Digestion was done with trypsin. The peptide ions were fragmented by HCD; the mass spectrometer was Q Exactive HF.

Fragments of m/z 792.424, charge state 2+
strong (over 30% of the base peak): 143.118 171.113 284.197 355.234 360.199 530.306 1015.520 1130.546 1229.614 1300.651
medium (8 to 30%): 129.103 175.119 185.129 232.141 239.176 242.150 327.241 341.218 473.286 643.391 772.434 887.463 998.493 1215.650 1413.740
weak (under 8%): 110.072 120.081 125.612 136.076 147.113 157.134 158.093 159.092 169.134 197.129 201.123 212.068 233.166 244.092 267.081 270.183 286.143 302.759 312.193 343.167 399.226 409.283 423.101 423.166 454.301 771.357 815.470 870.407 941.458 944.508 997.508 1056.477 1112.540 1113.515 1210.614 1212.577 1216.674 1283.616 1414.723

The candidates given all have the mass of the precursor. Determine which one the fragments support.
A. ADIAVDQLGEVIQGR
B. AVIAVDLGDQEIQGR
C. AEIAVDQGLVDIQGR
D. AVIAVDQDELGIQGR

AVIAVDQDELGIQGR, listed as D. The number of matched b and y ions is 4 for A, 13 for B, 4 for C and 18 for D.

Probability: 0.99
Marked peaks: 143.118: a2; 157.134: internal-IA-CO; 158.093: y1-NH3; 171.113: b2; 175.119: y1; 185.129: internal-IA; 232.141: y2; 242.150: internal-IQ; 244.092: internal-DQ; 284.197: b3; 286.143: internal-AVD; 327.241: a4; 355.234: b4; 360.199: y3; 399.226: internal-IAVD; 454.301: b5; 473.286: y4; 530.306: y5; 643.391: y6; 772.434: y7; 887.463: y8; 941.458: b9; 997.508: y9-H2O; 998.493: y9-NH3; 1015.520: y9; 1112.540: y10-H2O; 1113.515: y10-NH3; 1130.546: y10; 1212.577: y11-NH3; 1229.614: y11; 1283.616: y12-NH3; 1300.651: y12; 1413.740: y13